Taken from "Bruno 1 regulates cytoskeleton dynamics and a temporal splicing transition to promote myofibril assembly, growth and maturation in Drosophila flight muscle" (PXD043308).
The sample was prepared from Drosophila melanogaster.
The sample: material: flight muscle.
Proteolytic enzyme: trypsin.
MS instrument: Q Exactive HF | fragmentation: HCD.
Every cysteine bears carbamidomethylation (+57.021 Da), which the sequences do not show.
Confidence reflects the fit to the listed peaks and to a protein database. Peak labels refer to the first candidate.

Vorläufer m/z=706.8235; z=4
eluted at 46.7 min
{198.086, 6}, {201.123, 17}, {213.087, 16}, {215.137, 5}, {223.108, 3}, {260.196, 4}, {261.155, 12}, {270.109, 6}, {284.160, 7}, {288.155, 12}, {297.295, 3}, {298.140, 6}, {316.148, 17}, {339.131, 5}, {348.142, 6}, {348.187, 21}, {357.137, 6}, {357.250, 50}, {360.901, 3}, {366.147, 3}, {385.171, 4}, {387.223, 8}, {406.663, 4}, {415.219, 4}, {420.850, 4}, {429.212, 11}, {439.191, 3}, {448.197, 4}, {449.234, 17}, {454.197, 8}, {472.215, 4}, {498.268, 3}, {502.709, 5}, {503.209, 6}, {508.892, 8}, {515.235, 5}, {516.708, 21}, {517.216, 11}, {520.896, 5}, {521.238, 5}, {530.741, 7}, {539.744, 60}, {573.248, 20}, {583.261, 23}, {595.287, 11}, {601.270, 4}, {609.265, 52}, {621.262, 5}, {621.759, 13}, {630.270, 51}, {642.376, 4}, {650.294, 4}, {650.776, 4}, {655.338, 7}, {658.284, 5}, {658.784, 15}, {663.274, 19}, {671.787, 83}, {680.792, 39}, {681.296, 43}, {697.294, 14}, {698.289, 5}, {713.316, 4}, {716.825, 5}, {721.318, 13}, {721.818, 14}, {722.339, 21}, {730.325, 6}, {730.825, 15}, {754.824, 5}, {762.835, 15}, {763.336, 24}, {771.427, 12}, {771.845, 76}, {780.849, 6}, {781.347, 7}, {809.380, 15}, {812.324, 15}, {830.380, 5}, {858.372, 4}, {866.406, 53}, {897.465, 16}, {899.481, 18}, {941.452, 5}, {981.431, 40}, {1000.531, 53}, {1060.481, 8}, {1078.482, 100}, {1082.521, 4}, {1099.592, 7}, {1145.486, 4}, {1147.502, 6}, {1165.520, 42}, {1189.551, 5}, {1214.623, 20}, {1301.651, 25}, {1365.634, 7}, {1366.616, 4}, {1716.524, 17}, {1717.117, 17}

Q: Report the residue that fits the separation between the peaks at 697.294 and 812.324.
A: The spacing comes out at 115.030. That corresponds to asparagine (N) with deamidation, residue mass 115.027.

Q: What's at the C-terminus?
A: Lysine [K].

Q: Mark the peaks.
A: int(TV) 201.123, int(PD) 213.087, y3 261.155, int(PDG) 270.109, int(VSP) 284.160, int(TVS) 288.155, b3-H2O 348.142, y4 348.187, int(SPDG) 357.137, b3 366.147, int(VTVS) 387.223, b7^2+ 406.663, y5 449.234, b12^3+ 454.197, b4 503.209, b9^2+ 516.708, b14^3+ 520.896, y11-H2O^2+ 530.741, y11^2+ 539.744, b10^2+ 573.248, y12^2+ 583.261, y6 609.265, b11-H2O^2+ 621.262, b11-NH3^2+ 621.759, b11^2+ 630.270, b12-H2O^2+ 671.787, b12^2+ 680.792, b12^2+ iso1 681.296, b6 697.294, b13-H2O^2+ 721.318, b13-NH3^2+ 721.818, b13^2+ 730.325, b14-H2O^2+ 771.845, b14^2+ 780.849, b14^2+ iso1 781.347, y8 809.380, b7 812.324, b15^2+ 830.380, y9 866.406, y10 981.431, y11-H2O 1060.481, y11 1078.482, b10 1145.486, y12-H2O 1147.502, y12 1165.520, y14 1365.634

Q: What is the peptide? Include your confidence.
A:
1) NNHHGHN[Deamidated]GYLNTVTVSPDGSLCTSGGK (almost certain, 98%)

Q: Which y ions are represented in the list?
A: y3, y4, y5, y6, y8, y9, y10, y11, y12 and y14.